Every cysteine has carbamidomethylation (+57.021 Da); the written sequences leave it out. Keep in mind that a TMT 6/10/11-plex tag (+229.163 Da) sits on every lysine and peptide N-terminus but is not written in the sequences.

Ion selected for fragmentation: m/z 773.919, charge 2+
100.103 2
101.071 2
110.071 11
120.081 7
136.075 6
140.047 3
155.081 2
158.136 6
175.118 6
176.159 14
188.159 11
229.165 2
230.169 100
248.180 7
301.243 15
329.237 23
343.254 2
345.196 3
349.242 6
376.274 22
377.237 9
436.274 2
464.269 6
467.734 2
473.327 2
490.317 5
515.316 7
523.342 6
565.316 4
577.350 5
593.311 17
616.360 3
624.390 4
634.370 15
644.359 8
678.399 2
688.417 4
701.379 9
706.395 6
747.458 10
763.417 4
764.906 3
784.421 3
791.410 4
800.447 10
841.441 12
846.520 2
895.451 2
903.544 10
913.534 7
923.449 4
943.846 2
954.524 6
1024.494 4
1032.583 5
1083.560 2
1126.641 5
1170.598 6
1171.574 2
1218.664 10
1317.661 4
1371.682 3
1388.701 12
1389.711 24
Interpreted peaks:
y1	376.274
y2	523.342
y3	624.390
y4	784.421
y5	841.441
y6	954.524
y7	1083.560
y8	1170.598
b1	377.237
b2	464.269
b3	593.311
b4	706.395
b5	763.417
b6	923.449
b7	1024.494
a1	349.242
a2	436.274
a3	565.316
a4	678.399
a6	895.451
prec-H2O++	764.906
imm. F	120.081
intact tag	230.169
Peptide candidates:
1) FSEIGCTFK, 0.99
Calculated mass: 1545.8267 Da
Explained intensity: 46%
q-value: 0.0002
Protein: RING-type E3 ubiquitin transferase (NEMVEDRAFT_v1g238777, A7RJK8)
Protein positions: 181-189
Residues whose order the peaks leave open: none

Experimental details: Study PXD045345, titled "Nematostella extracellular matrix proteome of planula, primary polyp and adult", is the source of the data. Sample source (organism): Nematostella vectensis. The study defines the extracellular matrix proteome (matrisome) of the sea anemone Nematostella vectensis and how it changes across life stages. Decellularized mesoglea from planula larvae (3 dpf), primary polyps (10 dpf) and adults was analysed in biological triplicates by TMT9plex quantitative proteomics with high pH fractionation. The sample: material: decellularized mesoglea (extracellular matrix). Proteins were cut into peptides with trypsin. The experiment used Q Exactive as its mass spectrometer.